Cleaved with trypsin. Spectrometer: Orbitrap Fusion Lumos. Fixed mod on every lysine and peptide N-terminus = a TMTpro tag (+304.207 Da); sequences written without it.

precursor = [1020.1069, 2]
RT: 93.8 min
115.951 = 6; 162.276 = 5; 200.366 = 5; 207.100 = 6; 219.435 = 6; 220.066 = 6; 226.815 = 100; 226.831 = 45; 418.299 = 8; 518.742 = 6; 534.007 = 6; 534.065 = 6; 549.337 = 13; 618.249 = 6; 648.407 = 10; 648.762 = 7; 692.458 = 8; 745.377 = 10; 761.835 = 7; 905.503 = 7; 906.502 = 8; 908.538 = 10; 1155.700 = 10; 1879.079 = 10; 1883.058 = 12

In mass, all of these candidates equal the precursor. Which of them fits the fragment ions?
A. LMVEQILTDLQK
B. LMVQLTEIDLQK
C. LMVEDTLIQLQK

Answer: A
The counts of b and y ions that match are 6 for A, 4 for B and 4 for C.

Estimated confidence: 99%
Ions assigned:
418.299 → b(1)
549.337 → b(2)
648.407 → b(3)
692.458 → y(3)
905.503 → b(5)
906.502 → b(5) iso1
908.538 → y(5)